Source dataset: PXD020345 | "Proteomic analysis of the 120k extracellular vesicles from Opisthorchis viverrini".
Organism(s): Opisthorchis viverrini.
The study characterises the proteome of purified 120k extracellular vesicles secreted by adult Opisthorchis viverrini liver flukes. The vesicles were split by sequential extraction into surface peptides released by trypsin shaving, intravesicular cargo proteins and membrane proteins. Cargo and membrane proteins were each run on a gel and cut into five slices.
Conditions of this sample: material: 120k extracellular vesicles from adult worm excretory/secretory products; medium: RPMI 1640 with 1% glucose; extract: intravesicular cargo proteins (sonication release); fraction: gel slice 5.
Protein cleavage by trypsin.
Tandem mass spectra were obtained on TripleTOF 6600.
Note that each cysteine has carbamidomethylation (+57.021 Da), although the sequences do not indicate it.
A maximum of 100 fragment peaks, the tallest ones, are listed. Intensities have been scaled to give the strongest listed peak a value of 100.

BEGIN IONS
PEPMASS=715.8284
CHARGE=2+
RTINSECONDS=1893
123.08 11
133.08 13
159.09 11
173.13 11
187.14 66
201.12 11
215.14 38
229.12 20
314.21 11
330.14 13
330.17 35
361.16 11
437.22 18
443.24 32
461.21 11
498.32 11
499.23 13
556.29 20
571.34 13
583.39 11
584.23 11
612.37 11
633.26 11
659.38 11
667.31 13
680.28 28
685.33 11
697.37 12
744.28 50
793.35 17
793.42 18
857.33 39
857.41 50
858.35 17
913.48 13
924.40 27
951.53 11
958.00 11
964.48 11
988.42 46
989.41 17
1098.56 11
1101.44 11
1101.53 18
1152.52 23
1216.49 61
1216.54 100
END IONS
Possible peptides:
#1 TIDLMICM[Oxidation]FDR, 99%
Modified residues: oxidation on M8
Share of listed intensity explained: 51%
Backbone bonds with an ion: 6 of 10
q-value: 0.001
Residues whose order the peaks leave open: T1-I2, M5-I6, F9-R11
Fragment ions:
1216.54	y9
187.14	a2
744.28	y5
988.42	y7
215.14	b2
330.17	b3
443.24	b4
680.28	y5-CH4SO
924.40	y7-CH4SO
1152.52	y9-CH4SO
229.12	internal-ID
556.29	b5-H2O
437.22	y3
201.12	internal-ID-CO
584.23	y4